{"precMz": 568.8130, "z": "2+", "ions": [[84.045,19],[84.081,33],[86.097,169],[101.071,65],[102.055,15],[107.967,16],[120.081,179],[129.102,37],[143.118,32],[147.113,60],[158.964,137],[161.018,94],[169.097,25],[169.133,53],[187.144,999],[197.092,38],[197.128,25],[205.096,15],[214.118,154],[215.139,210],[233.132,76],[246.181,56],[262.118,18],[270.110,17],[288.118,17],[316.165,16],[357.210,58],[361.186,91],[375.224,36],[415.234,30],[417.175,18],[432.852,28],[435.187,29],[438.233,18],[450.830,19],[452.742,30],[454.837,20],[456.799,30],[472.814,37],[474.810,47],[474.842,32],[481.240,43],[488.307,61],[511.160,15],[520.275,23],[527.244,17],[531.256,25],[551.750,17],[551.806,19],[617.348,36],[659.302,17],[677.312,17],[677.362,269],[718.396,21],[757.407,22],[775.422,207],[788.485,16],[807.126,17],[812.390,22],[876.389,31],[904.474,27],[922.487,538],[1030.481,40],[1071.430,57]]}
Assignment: TIFGTEIEVK (secure, 99%)
PTMs: none
Monoisotopic mass: 1135.6125 Da
Explained intensity: 63%
Cleavages seen: 8 of 9
Source protein: Uncharacterized protein (NVIE_016740, A0A060HS03)
Protein positions: 799-808
Protein's organism: Nitrososphaera viennensis
Precursor neutral mass: 1135.611 Da
Peptide ends: one end was not made by the enzyme
Order not shown by the fragments: T1-I2
Explained peaks:
84.045	immonium E-H2O
84.081	immonium K-NH3
86.097	immonium L/I
102.055	immonium E
120.081	immonium F
129.102	y1-H2O
147.113	y1
187.144	a2
197.128	b2-H2O
205.096	int(FG)
215.139	b2
246.181	y2
270.110	int(GTE-H2O)
288.118	int(GTE)
357.210	y3-H2O
375.224	y3
435.187	int(FGTE)
452.742	y8-H2O++
488.307	y4
520.275	b5
617.348	y5
718.396	y6
757.407	y7-H2O
775.422	y7
904.474	y8-H2O
922.487	y8

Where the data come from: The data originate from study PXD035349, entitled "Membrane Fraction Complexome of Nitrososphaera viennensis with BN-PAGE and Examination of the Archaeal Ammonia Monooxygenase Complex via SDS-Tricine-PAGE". In terms of species, the sample is from Nitrososphaera viennensis EN76. Sample conditions: strain: EN76; material: membrane fraction; medium: freshwater medium with ammonium chloride and pyruvate; setting: continuous bioreactor culture; extract: n-dodecyl-beta-D-maltoside solubilised membrane proteins, gel bands. Proteolysis was carried out with trypsin. The mass spectrometer was Q Exactive HF. Peaks come from MaxQuant's processed lists, in which most multiply charged fragments are given as 1+.